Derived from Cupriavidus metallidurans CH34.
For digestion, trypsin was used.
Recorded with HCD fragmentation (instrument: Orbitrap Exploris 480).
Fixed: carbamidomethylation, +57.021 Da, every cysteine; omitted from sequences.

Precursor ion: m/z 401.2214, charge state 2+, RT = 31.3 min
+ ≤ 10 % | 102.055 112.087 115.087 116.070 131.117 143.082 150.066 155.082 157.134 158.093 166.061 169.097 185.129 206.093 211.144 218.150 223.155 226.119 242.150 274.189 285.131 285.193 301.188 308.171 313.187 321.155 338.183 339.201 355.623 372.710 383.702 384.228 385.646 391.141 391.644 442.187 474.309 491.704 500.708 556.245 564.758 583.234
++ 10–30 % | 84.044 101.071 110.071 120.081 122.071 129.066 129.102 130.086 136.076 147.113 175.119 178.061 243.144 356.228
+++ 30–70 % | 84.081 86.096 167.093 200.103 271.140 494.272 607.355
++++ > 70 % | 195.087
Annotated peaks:
| m/z | ion |
|---|---|
| 86.096 | imm. L/I |
| 110.071 | imm. H |
| 112.087 | imm. R-17 |
| 136.076 | imm. Y |
| 158.093 | y1-17 |
| 167.093 | a2 |
| 175.119 | y1 |
| 195.087 | b2 |
| 308.171 | b3 |
| 321.155 | y2-17 |
| 338.183 | y2 |
| 372.710 | y6^2 |
| 494.272 | y4 |
| 607.355 | y5 |
Sequence: GHIGVYR
Confidence: firm, 98%
Mods: none; Elemental formula: C36H56N12O9; Cleavages seen: 5 of 6; Organism: Cupriavidus metallidurans; Precursor neutral mass: 800.428 Da; Termini: one end was not made by the enzyme